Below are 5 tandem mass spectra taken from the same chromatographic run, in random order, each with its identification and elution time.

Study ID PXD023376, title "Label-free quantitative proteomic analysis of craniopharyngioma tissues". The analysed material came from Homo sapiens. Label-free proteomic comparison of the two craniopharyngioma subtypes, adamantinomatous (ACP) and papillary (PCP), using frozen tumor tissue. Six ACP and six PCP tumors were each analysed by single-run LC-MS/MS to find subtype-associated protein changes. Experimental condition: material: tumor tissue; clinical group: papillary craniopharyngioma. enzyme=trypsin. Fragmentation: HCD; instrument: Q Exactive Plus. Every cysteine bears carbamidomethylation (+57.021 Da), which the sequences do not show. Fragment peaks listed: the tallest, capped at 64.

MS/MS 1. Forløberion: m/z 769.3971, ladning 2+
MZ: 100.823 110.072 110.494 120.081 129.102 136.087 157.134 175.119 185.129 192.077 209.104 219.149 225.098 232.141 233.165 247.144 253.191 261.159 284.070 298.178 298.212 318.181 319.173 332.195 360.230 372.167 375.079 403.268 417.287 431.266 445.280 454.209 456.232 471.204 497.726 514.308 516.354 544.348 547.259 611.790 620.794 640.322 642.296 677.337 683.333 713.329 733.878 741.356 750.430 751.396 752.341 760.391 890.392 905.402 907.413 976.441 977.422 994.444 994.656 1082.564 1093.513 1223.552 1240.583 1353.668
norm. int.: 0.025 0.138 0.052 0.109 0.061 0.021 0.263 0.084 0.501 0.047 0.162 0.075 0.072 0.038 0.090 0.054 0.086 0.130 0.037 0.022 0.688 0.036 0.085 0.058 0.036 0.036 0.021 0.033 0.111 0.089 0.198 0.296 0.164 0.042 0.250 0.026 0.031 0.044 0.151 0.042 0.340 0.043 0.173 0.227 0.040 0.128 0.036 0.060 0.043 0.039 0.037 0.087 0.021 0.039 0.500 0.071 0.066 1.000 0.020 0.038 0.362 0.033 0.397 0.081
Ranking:
1. ALIFVSHGAGEHSGR, 99%
Explained peaks: [(175.119, "y1 +R"), (232.141, "y2 +G"), (319.173, "y3 +S"), (456.232, "y4 +H"), (642.296, "y6 +GE"), (713.329, "y7 +A"), (907.413, "y9 +HG"), (454.209, "y9²⁺"), (994.444, "y10 +S"), (497.726, "y10²⁺"), (1093.513, "y11 +V"), (547.259, "y11²⁺"), (1240.583, "y12 +F"), (620.794, "y12²⁺"), (1353.668, "y13 +I"), (677.337, "y13²⁺"), (733.878, "y14²⁺ +L"), (185.129, "b2 +AL"), (298.212, "b3 +I"), (445.280, "b4 +F"), (544.348, "b5 +V"), (1082.564, "b11"), (752.341, "y8-H2O"), (890.392, "y9-NH3"), (976.441, "y10-H2O"), (977.422, "y10-NH3"), (1223.552, "y12-NH3"), (611.790, "y12-H2O²⁺"), (750.430, "b7-H2O"), (157.134, "a2"), (417.287, "a4"), (516.354, "a5"), (760.391, "p-H2O²⁺"), (219.149, "internal FV-CO"), (225.098, "internal SH"), (233.165, "internal IF-CO"), (247.144, "internal FV"), (261.159, "internal IF"), (360.230, "internal IFV"), (110.072, "immonium H"), (120.081, "immonium F")]
Retention time: 33.0 min

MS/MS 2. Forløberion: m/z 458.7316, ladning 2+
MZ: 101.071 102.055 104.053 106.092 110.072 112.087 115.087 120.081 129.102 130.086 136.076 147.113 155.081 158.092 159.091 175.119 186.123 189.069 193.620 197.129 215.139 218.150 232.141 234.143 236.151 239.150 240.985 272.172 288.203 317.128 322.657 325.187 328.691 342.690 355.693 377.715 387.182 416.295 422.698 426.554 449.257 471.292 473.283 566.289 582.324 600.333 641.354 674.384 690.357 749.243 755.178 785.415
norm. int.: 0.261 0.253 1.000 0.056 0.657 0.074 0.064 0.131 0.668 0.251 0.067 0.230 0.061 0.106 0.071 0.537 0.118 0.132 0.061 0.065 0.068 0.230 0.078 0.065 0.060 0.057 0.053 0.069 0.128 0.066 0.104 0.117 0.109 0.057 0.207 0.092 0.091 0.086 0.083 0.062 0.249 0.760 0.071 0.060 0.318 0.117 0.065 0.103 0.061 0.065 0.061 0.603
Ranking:
1. MGQEPGVAK, 99%
Explained peaks: [(147.113, "y1 +K"), (218.150, "y2 +A"), (471.292, "y5 +PGV"), (236.151, "y5²⁺"), (600.333, "y6 +E"), (785.415, "y8 +GQ"), (189.069, "b2 +MG"), (317.128, "b3 +Q"), (129.102, "y1-H2O"), (130.086, "y1-NH3"), (582.324, "y6-H2O"), (355.693, "y7-H2O²⁺"), (155.081, "internal PG"), (325.187, "internal PGVA"), (101.071, "immonium Q"), (102.055, "immonium E"), (104.053, "immonium M")]
Retention time: 20.8 min

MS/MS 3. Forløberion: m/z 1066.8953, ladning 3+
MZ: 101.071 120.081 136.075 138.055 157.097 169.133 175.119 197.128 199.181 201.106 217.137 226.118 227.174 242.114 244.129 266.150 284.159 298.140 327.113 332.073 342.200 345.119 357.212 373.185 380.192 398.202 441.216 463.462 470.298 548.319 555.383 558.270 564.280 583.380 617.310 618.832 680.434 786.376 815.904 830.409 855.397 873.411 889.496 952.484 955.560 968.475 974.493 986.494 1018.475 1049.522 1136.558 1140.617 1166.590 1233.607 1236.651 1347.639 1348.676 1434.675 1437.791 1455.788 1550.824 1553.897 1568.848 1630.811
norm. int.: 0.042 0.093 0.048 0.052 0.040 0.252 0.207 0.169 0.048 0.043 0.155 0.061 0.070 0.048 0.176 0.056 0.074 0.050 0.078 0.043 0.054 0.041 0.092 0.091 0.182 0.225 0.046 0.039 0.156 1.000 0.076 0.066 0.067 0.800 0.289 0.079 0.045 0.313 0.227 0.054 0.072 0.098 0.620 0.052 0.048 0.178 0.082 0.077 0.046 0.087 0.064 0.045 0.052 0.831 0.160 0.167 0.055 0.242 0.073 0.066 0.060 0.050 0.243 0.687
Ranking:
1. KDILLPFQGQLDSIPVSNPSCPMIPLYR, 99%
Explained peaks: [(175.119, "y1 +R"), (548.319, "y4 +PLY"), (889.496, "y7 +PMI"), (1049.522, "y8 +C"), (1136.558, "y9 +S"), (1233.607, "y10 +P"), (617.310, "y10²⁺"), (1347.639, "y11 +N"), (1434.675, "y12 +S"), (1630.811, "y14 +PV"), (815.904, "y14²⁺"), (244.129, "b2 +KD"), (357.212, "b3 +I"), (470.298, "b4 +L"), (583.380, "b5 +L"), (680.434, "b6 +P"), (955.560, "b8 +FQ"), (1455.788, "b13"), (1568.848, "b14 +I"), (266.150, "y4-NH3²⁺"), (226.118, "b2-H2O"), (1437.791, "b13-H2O"), (555.383, "a5"), (169.133, "internal PV-CO"), (197.128, "internal PV"), (199.181, "internal IL-CO"), (227.174, "internal IL"), (284.159, "internal PVS"), (342.200, "internal DIL"), (373.185, "internal PFQ"), (398.202, "internal PVSN"), (558.270, "internal PFQGQ"), (101.071, "immonium Q"), (120.081, "immonium F"), (136.075, "immonium Y")]
Retention time: 215.1 min

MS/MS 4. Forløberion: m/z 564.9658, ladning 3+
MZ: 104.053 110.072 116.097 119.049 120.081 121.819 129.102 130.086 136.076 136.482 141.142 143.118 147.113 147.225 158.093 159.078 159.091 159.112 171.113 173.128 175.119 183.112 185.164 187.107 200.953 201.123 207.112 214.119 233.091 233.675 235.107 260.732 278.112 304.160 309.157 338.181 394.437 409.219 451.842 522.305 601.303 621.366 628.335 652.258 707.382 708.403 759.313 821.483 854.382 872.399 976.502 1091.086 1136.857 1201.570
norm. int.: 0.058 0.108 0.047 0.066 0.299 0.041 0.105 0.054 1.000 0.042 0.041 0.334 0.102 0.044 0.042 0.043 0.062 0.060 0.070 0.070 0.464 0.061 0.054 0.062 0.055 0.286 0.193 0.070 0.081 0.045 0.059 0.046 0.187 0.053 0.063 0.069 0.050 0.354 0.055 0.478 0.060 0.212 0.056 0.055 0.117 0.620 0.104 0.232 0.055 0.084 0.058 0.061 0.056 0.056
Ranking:
1. GLGTDEDAIISVLAYR, 99%
Explained peaks: [(175.119, "y1 +R"), (338.181, "y2 +Y"), (409.219, "y3 +A"), (522.305, "y4 +L"), (621.366, "y5 +V"), (708.403, "y6 +S"), (821.483, "y7 +I"), (171.113, "b2 +GL"), (759.313, "b8"), (872.399, "b9 +I"), (158.093, "y1-NH3"), (854.382, "b9-H2O"), (143.118, "a2"), (159.078, "internal GT"), (159.112, "internal SV-CO"), (173.128, "internal IS-CO"), (183.112, "internal IS-H2O"), (187.107, "internal SV"), (201.123, "internal IS"), (207.112, "internal AY-CO"), (235.107, "internal AY"), (136.076, "immonium Y")]
Retention time: 185.7 min

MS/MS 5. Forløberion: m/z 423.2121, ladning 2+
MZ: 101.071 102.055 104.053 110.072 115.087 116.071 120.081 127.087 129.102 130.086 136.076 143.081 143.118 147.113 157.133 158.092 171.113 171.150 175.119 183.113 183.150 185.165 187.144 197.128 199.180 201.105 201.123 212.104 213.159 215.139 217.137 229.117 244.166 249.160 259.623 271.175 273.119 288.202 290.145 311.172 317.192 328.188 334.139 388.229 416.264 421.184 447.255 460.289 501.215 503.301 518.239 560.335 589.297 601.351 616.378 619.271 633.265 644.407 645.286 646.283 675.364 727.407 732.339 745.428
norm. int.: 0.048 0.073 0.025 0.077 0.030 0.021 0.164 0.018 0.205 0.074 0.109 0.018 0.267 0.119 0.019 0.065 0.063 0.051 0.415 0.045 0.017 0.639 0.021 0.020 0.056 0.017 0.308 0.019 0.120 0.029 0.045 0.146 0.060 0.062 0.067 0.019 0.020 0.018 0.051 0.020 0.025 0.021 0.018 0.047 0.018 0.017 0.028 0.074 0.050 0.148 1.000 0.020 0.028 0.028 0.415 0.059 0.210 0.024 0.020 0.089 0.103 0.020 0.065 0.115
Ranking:
1. LVDPMDR, 99%
Explained peaks: [(175.119, "y1 +R"), (290.145, "y2 +D"), (421.184, "y3 +M"), (518.239, "y4 +P"), (259.623, "y4²⁺"), (633.265, "y5 +D"), (732.339, "y6 +V"), (213.159, "b2 +LV"), (328.188, "b3 +D"), (158.092, "y1-NH3"), (273.119, "y2-NH3"), (501.215, "y4-NH3"), (185.165, "a2"), (104.053, "immonium M")]
Retention time: 39.5 min